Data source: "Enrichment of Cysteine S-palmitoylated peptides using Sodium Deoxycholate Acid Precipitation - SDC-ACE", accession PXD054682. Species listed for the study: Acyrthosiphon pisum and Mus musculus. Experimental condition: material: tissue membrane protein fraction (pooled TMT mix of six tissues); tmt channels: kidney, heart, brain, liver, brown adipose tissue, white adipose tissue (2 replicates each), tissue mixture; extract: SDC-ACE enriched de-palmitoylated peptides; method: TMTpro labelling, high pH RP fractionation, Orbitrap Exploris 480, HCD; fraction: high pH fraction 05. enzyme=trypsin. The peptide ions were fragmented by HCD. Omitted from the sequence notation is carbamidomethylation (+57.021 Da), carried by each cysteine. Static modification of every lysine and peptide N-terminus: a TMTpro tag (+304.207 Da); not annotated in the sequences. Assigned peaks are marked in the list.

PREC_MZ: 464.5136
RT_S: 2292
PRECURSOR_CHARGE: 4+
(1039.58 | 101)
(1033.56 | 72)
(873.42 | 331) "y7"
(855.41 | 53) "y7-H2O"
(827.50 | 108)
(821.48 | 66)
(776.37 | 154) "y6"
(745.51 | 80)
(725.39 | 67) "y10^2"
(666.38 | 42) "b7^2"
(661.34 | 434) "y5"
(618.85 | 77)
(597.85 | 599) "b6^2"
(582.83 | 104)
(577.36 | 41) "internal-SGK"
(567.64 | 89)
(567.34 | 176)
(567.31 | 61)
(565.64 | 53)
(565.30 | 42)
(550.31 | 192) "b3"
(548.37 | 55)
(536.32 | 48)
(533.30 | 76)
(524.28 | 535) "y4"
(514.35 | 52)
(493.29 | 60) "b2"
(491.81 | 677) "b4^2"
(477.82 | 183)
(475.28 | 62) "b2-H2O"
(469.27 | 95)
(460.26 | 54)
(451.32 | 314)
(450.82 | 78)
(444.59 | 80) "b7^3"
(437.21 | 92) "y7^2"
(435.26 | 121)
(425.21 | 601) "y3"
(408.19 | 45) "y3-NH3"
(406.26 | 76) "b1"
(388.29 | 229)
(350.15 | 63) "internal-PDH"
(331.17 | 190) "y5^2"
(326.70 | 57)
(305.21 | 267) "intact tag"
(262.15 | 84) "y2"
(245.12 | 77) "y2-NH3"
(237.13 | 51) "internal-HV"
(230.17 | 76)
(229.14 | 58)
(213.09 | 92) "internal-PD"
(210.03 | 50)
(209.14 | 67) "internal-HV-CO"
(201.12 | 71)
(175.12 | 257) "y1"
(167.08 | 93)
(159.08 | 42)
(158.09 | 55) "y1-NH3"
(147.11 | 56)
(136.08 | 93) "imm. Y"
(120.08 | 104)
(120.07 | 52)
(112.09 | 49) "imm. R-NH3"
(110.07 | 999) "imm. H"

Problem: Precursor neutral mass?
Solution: 1854.025 Da, found by subtracting 1.00728 from the m/z and multiplying the difference by 4.

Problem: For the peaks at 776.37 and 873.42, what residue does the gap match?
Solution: That is a gap of 97.05, so it matches proline (P) (residue mass 97.05).

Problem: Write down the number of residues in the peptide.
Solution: 11 residues in total.

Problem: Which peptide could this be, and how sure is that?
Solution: TSGKPDHVYSR, 99%

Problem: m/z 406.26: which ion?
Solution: m/z 406.26 is assigned as b1, that is, the first residue (T), charge 1+.

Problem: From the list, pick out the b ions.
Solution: b1, b2, b3, b4, b6 and b7.